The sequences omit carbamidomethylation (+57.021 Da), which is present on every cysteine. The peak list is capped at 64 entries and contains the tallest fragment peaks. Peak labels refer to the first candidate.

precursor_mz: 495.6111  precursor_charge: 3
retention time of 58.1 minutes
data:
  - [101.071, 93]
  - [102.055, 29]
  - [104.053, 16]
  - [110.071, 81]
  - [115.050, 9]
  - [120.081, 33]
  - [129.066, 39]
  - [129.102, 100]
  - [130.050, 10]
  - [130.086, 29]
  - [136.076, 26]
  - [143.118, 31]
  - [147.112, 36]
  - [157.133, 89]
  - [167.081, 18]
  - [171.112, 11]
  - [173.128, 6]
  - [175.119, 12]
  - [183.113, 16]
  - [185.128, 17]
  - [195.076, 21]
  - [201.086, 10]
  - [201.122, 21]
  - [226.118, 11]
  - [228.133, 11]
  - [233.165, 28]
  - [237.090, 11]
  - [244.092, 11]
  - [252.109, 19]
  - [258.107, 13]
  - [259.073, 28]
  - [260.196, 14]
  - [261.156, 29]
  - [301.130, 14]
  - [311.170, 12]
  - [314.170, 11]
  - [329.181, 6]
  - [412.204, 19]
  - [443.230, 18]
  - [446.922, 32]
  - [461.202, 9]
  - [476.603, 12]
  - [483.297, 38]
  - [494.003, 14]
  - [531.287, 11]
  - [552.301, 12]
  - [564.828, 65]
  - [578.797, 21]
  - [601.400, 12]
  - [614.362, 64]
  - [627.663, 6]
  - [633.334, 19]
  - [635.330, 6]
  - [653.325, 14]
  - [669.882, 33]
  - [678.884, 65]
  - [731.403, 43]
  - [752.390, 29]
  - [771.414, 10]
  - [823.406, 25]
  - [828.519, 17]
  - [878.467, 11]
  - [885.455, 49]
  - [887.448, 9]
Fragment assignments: y1 = 147.112, y2 = 260.196, y5 = 601.400, y8²⁺ = 483.297, y9²⁺ = 564.828, y10²⁺ = 614.362, y11²⁺ = 678.884, y12³⁺ = 476.603, b2 = 129.066, b3 = 258.107, y1-H2O = 129.102, y1-NH3 = 130.086, y11-H2O²⁺ = 669.882, a2 = 101.071, imm. E = 102.055, imm. H = 110.071, imm. Y = 136.076
Peptide matches:
#1 GAEVYHNLKNVIK, confident
Modified residues: none
Elemental formula: C67H109N19O19
Share of listed intensity explained: 46%
Protein: Alpha-enolase (ENO1, P06733)
Location: 185-197
Measured neutral mass: 1483.811 Da

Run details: The sample derives from Homo sapiens. Conditions of this sample: clinical group: acute myeloid leukemia; method: Q Exactive LC-MS/MS. Peptides were fragmented with HCD.